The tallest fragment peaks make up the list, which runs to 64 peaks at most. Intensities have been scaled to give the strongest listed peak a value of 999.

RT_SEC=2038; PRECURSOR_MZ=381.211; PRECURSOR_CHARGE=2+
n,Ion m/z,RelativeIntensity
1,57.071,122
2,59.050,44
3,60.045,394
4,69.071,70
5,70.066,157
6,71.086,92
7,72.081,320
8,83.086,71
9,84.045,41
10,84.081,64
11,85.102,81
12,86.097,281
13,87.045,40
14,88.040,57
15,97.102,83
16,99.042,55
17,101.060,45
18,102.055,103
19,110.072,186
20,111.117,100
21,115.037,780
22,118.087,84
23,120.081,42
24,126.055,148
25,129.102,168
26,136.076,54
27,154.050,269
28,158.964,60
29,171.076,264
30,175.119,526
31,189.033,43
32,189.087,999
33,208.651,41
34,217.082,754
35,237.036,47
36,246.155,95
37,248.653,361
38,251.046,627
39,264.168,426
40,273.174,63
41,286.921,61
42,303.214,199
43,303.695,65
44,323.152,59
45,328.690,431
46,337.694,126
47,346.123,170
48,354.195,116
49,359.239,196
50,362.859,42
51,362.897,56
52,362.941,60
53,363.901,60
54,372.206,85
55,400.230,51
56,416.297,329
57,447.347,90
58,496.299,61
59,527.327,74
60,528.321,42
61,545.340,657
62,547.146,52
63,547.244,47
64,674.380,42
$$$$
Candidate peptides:
  STVDLAR (likely, 70%)
  anything else (unlikely, 30%)
Neutral mass: 760.407 Da
Ion assignments:
y1: 175.119
y2: 246.155
y3: 359.239
y6: 674.380
y6^2: 337.694
b2: 189.087
y6-H2O^2: 328.690
b2-H2O: 171.076
a1: 60.045
precursor-H2O^2: 372.206
imm. V: 72.081
imm. L/I: 86.097
imm. D: 88.040

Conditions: Protein digestion was performed with trypsin. Spectra were acquired by HCD fragmentation; the instrument was Q Exactive.